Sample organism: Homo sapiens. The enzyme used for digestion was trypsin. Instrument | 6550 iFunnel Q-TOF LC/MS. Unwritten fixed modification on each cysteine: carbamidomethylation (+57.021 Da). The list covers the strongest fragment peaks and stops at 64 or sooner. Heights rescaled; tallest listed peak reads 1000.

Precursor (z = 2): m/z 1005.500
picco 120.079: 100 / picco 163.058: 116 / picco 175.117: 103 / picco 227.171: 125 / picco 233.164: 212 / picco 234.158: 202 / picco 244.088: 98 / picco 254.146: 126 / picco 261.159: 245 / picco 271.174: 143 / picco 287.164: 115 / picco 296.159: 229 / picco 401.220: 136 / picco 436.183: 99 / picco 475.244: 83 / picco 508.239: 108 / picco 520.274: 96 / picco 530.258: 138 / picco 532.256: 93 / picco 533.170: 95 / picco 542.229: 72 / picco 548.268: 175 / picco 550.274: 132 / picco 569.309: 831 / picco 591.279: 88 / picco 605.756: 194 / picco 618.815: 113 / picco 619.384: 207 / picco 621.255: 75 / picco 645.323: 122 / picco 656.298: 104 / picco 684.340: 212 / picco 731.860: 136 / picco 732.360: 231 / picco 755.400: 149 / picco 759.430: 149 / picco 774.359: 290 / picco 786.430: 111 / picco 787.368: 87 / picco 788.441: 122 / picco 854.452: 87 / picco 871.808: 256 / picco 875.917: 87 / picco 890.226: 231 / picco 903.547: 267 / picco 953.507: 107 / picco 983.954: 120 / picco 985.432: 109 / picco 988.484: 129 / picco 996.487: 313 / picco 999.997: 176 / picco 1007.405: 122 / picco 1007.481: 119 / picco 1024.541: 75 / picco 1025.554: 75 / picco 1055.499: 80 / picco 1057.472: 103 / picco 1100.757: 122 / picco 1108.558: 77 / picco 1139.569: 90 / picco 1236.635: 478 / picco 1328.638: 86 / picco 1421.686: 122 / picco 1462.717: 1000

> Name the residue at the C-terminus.
R, that is, arginine.

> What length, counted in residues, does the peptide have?
Residue count: 19.

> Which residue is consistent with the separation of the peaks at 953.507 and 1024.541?
Delta = 71.034; match: alanine (A) (residue mass 71.037).

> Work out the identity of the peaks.
mz,ion
120.079,Imm-F
175.117,y(1)
233.164,a(2)
261.159,b(2)
271.174,y(2)-NH3
401.220,b(4)-H2O
520.274,a(5)
530.258,b(5)-H2O
548.268,b(5)
569.309,y(5)
618.815,y(12)^2
645.323,b(6)
684.340,y(6)
731.860,y(14)^2
732.360,y(14)^2 13C
774.359,b(7)
787.368,y(15)-H2O^2
854.452,y(8)
953.507,y(9)
996.487,precursor-H2O^2
1024.541,y(10)
1057.472,b(10)
1139.569,y(11)
1236.635,y(12)
1462.717,y(14)

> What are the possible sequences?
* FLGTEPEPDAVGLDSGHIR	99%

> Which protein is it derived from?
Thiosulfate sulfurtransferase (TST, Q16762), residues 188 to 206.

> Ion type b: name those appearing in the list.
b2, b5, b6, b7 and b10.